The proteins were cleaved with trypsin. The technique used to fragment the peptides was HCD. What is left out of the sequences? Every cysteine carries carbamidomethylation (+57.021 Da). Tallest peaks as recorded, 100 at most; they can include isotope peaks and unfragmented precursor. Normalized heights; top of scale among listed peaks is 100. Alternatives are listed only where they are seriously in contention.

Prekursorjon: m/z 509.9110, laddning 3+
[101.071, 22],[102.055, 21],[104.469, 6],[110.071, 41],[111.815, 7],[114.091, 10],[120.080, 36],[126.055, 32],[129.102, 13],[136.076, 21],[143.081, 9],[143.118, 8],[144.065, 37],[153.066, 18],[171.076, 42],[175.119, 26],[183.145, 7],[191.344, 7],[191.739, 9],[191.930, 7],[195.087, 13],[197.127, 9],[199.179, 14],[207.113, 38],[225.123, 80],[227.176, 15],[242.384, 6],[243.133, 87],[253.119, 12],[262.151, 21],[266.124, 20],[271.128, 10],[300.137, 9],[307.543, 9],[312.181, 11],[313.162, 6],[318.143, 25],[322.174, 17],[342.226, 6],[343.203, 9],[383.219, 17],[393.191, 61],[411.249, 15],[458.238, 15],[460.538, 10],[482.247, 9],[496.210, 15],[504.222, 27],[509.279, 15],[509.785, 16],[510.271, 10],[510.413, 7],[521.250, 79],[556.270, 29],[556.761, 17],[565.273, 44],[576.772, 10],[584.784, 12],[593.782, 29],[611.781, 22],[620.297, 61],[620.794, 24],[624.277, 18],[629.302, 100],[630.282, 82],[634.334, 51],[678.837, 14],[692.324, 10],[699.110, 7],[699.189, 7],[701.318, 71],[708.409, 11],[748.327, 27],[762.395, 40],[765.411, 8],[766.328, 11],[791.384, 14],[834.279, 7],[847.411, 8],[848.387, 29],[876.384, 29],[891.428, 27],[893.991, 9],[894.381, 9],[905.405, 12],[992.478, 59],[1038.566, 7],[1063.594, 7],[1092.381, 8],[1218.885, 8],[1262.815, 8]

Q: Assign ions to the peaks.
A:
629.30,y(11)++
243.13,a(2)
521.25,y(4)
393.19,y(3)
620.30,y(11)-H2O++
992.48,y(8)
634.33,y(5)
565.27,y(9)++
110.07,immonium H
762.40,y(6)
144.07,a(1)
556.27,y(9)-H2O++
593.78,y(10)++
876.38,b(8)-H2O
748.33,b(7)-H2O
504.22,y(4)-NH3
891.43,y(7)
175.12,y(1)
620.79,y(11)-H2O++ isotope
101.07,immonium Q
102.06,immonium E
262.15,y(2)
266.12,int AGH
556.76,y(9)-NH3++
496.21,int HTEQ
678.84,y(12)++
195.09,int GH
584.78,y(10)-H2O++
253.12,b(2)-H2O
766.33,b(7)
271.13,b(2)
894.38,b(8)

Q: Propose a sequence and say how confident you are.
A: [Acetyl]-EVAGHTEQLQMSR
Assignment confidence: 0.99

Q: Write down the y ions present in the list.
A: y1, y2, y3, y4, y5, y6, y7, y8, y9, y10, y11 and y12.

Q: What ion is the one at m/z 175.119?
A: m/z 175.119 is y(1): the last residue (R), charge 1+.

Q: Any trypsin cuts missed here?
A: No site was missed.